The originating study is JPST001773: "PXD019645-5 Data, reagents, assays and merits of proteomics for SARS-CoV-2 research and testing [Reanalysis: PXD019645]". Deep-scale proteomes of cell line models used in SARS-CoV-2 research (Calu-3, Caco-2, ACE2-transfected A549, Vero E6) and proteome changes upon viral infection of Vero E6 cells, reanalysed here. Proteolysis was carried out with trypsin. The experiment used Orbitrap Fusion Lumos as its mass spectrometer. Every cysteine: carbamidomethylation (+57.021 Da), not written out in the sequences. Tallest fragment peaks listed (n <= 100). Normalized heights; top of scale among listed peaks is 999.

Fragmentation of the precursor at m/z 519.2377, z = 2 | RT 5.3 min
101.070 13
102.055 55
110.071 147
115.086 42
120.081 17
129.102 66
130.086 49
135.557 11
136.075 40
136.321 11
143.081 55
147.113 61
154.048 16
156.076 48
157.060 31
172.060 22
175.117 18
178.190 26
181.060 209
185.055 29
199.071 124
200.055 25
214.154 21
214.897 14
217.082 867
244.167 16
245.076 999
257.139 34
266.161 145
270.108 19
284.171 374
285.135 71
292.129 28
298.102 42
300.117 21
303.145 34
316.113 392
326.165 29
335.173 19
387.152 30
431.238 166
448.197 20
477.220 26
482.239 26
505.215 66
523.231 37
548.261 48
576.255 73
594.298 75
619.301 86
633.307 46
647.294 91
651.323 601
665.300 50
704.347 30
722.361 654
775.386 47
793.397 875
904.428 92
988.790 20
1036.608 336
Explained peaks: 147.113: y1 +K, 284.171: y2 +H, 431.238: y3 +F, 594.298: y4 +Y, 651.323: y5 +G, 326.165: y5^2, 722.361: y6 +A, 793.397: y7 +A, 245.076: b2 +DE, 316.113: b3 +A, 387.152: b4 +A, 129.102: y1-H2O, 130.086: y1-NH3, 266.161: y2-H2O, 904.428: y8-H2O, 298.102: b3-H2O, 217.082: a2, 115.086: AA-CO internal, 143.081: AA internal, 257.139: FH-CO internal, 285.135: FH internal, 292.129: AGY internal, 448.197: YFH internal, 505.215: GYFH internal, 102.055: immonium E, 110.071: immonium H, 120.081: immonium F, 136.075: immonium Y
Leading candidate: DEAAGYFHK (99%)
PTMs: none
Calculated monoisotopic mass: 1036.4614 Da
Mass error: -0.5 ppm
Matched intensity: 79%
Cleavages seen: 7 of 8